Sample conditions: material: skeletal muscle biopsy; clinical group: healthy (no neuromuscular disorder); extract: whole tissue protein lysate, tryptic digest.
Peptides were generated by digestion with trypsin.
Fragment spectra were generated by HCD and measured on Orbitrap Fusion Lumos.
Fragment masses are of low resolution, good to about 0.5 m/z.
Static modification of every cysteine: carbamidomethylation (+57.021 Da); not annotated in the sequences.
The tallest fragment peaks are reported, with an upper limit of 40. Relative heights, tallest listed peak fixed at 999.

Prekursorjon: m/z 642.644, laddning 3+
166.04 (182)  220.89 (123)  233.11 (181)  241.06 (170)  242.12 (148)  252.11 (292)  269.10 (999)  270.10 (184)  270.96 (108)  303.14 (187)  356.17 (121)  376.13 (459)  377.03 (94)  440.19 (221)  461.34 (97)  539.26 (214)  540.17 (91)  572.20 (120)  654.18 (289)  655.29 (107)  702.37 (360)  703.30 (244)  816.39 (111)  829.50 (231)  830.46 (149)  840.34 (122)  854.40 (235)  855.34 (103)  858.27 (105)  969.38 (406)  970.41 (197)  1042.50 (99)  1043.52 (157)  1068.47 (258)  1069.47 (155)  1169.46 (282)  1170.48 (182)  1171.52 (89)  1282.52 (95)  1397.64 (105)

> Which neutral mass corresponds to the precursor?
1924.910 Da, obtained as 3 × (m/z − 1.00728).

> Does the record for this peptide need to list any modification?
Modifications to report: none.

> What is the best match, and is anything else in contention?
MHPYDLTVDSLDVHAGR
How sure: near certain, 99%
Other possibilities: -

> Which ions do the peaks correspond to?
241.06 = a2 | 269.10 = b2 | 303.14 = y3 | 440.19 = y4 | 539.26 = y5 | 540.17 = y5 isotope | 654.18 = y6 | 655.29 = y6 isotope | 829.50 = y15^2 | 840.34 = b7-18 | 854.40 = y8 | 855.34 = y8 isotope | 858.27 = b7 | 969.38 = y9 | 970.41 = y9 isotope | 1068.47 = y10 | 1069.47 = y10 isotope | 1169.46 = y11 | 1170.48 = y11 isotope | 1282.52 = y12 | 1397.64 = y13

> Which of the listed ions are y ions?
y3, y4, y5, y6, y8, y9, y10, y11, y12, y13 and y15.

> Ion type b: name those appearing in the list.
b2 and b7.

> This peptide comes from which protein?
AMP deaminase 1 (AMPD1, P23109), residues 350 to 366.